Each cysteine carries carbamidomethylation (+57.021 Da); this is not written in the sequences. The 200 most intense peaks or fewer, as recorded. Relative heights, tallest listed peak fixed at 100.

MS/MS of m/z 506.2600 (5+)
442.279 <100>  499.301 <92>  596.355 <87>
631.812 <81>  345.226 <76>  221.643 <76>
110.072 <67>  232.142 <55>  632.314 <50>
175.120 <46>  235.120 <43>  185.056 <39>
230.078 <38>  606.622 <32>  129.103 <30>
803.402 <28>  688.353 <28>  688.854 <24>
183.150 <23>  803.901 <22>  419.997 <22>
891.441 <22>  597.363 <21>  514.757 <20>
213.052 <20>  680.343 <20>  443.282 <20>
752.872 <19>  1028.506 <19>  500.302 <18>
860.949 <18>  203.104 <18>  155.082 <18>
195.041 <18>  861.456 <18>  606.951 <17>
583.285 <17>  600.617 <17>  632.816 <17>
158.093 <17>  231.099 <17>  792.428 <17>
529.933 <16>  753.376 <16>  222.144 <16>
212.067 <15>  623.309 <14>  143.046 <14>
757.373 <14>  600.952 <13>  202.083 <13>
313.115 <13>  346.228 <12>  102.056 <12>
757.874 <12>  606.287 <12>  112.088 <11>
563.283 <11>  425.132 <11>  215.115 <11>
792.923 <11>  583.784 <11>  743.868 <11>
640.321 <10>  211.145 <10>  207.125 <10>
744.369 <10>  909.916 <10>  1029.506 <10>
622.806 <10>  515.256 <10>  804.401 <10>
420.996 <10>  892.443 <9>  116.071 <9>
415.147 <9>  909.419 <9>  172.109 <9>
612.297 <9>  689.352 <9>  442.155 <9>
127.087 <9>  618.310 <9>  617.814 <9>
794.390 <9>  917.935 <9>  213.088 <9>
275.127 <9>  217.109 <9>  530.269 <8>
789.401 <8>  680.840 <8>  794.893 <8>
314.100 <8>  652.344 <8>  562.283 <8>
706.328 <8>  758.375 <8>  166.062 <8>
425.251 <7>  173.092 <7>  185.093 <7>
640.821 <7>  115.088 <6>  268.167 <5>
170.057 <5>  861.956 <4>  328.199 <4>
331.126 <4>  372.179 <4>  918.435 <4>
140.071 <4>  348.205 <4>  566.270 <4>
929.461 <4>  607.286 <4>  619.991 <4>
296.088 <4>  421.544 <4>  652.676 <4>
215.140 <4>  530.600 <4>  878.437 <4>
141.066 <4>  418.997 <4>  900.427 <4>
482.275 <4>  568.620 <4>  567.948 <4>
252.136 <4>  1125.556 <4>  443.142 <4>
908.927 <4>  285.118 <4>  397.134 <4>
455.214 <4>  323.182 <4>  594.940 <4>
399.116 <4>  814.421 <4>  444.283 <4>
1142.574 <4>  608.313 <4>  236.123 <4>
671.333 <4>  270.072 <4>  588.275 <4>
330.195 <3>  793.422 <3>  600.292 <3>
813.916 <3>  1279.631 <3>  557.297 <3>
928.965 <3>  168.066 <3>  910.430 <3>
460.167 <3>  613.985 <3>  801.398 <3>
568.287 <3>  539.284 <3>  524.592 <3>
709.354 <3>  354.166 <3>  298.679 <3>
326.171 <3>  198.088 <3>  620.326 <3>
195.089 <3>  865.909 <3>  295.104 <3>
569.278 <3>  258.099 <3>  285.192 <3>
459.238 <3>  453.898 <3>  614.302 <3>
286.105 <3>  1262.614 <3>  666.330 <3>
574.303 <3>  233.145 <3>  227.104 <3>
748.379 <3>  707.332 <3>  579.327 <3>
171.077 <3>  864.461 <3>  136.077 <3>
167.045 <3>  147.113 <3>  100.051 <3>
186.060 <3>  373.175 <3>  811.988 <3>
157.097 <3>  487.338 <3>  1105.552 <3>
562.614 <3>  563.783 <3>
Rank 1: DNTELPHHGKHRPEEGPPGPLGR (90%)
PTMs: none
Molecular formula: C108H167N37O34
Precursor error: +6.3 ppm
Source protein: Phosphatidylinositol 3,4,5-trisphosphate 5-phosphatase 1 (INPP5D, Q92835)
Assigned peaks:
ion	m/z
imm E	102.056
imm H	110.072
imm R-NH3	112.088
internal-GP-CO	127.087
internal-GP	155.082
y1-NH3	158.093
y1	175.120
internal-LP-CO	183.150
internal-HG	195.089
a2	202.083
internal-TE-CO	203.104
internal-PH-CO	207.125
internal-LP	211.145
b2-H2O	212.067
b2-NH3	213.052
internal-TE-H2O	213.088
y2-NH3	215.115
y4++	221.643
y4++ M+1	222.144
internal-PE	227.104
b2	230.078
internal-TE	231.099
y2	232.142
y2 M+1	233.145
internal-PH	235.120
internal-PH M+1	236.123
internal-GPP	252.136
internal-GPL	268.167
internal-HH	275.127
y6++	298.679
b3-H2O	313.115
b3-NH3	314.100
internal-HGK	323.182
y3-NH3	328.199
b3	331.126
y3	345.226
y3 M+1	346.228
internal-LPH	348.205
internal-PHH	372.179
y4-NH3	425.251
b4-H2O	442.155
y4	442.279
b4-NH3	443.142
y4 M+1	443.282
y4 M+2	444.283
b4	460.167
y5-NH3	482.275
y5	499.301
y5 M+1	500.302
internal-PHHGK	557.297
y16+++	574.303
y6-NH3	579.327
y6	596.355
y6 M+1	597.363
b16+++	612.297
y17+++	619.991
y17+++ M+1	620.326
y18+++	652.344
y18+++ M+1	652.676
y15++	792.428
y15++ M+1	792.923
y15++ M+2	793.422
y16++	860.949
y16++ M+1	861.456
y16++ M+2	861.956
b16-H2O++	908.927
b16-NH3++	909.419
b16-NH3++ M+1	909.916
b16++	917.935
b16++ M+1	918.435

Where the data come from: Organism: Homo sapiens. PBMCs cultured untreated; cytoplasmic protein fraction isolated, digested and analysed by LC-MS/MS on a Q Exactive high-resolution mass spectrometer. Experimental condition: material: peripheral blood mononuclear cells; treatment: untreated control; extract: cytoplasmic proteins; method: LC-MS/MS, Q Exactive. The peptides result from digestion with trypsin. Method used for fragmentation: HCD.